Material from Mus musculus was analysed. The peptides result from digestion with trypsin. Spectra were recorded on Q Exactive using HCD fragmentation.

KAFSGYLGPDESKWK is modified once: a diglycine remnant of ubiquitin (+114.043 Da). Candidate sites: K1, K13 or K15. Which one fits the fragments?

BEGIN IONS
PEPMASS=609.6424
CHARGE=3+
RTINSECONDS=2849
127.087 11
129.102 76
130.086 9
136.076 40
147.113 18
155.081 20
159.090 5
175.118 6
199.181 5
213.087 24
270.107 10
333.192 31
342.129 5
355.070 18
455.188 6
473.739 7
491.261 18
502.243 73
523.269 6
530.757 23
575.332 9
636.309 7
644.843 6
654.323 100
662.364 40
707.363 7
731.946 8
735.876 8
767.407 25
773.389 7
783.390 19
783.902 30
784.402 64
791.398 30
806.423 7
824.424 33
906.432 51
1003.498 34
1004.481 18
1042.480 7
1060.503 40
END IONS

It sits on K13: KAFSGYLGPDESK[+114.0429]WK. The fragment evidence, y_1 at 147.113 and y_2 at 333.192, agrees with K13 but not with K15. Agreement with y_7++ at 502.243, b_6 at 654.323 and y_6 at 906.432 is found for K13 but not for K1.

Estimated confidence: secure
Explained peaks: internal GP-CO (127.087), y_1-H2O (129.102), y_1-NH3 (130.086), imm. Y (136.076), y_1 (147.113), internal GP (155.081), imm. W (159.090), internal PD (213.087), internal GPD (270.107), y_2 (333.192), internal PDE (342.129), b_5 (491.261), y_7++ (502.243), y_8++ (530.757), y_3 (575.332), b_6-H2O (636.309), b_6 (654.323), y_4 (662.364), b_7 (767.407), y_5-H2O (773.389), y_5 (791.398), b_8-H2O (806.423), b_8 (824.424), y_6 (906.432), y_8-H2O (1042.480), y_8 (1060.503)